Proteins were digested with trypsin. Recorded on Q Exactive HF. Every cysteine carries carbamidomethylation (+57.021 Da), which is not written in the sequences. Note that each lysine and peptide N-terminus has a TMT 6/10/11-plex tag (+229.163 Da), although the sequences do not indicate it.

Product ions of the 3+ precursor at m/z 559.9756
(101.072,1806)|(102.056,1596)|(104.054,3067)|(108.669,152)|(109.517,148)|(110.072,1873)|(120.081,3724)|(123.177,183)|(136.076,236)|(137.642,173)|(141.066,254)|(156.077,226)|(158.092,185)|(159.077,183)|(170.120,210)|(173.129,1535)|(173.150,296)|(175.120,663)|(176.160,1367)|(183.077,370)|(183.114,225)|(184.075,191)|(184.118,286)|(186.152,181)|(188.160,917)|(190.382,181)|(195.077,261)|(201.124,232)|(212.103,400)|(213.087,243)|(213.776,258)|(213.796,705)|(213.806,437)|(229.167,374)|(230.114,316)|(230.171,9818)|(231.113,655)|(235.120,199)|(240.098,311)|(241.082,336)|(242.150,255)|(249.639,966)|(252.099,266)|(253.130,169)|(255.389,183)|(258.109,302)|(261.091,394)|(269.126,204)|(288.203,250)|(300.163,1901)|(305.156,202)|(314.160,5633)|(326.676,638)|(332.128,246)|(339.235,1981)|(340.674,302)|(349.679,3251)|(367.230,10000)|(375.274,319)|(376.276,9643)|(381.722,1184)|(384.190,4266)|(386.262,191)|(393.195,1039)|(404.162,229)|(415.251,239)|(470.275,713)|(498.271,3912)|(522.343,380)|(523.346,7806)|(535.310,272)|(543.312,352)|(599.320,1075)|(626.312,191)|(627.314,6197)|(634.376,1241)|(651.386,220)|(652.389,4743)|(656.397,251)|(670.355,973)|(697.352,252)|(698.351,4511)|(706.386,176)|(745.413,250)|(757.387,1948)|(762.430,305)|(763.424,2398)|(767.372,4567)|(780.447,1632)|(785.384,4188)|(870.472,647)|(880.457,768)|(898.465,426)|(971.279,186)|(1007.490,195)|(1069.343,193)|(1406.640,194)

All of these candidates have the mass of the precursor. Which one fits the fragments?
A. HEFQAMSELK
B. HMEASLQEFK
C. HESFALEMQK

B. Match counts for b and y ions: 3 for A, 15 for B and 3 for C.

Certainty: 99%
Peak annotations:
mz,ion
101.072,imm Q
102.056,imm E
104.054,imm M
110.072,imm H
120.081,imm F
141.066,AS-18 internal
159.077,AS internal
173.129,SL-28 internal
183.114,SL-18 internal
184.118,b1^2+
201.124,SL internal
230.114,QE-28 internal
230.171,whole tag
240.098,QE-18 internal
242.150,LQ internal
249.639,b2^2+
258.109,QE internal
261.091,ME internal
305.156,b3-18^2+
314.160,b3^2+
332.128,MEA internal
339.235,a1
340.674,b4-18^2+
349.679,b4^2+
367.230,b1
376.276,y1
381.722,y4-18^2+
384.190,b5-18^2+
393.195,b5^2+
470.275,a2
498.271,b2
523.346,y2
599.320,a3
627.314,b3
634.376,y3-18
652.389,y3
670.355,a4
698.351,b4
757.387,a5
762.430,y4-18
763.424,y4-17
767.372,b5-18
780.447,y4
785.384,b5
870.472,a6
880.457,b6-18
898.465,b6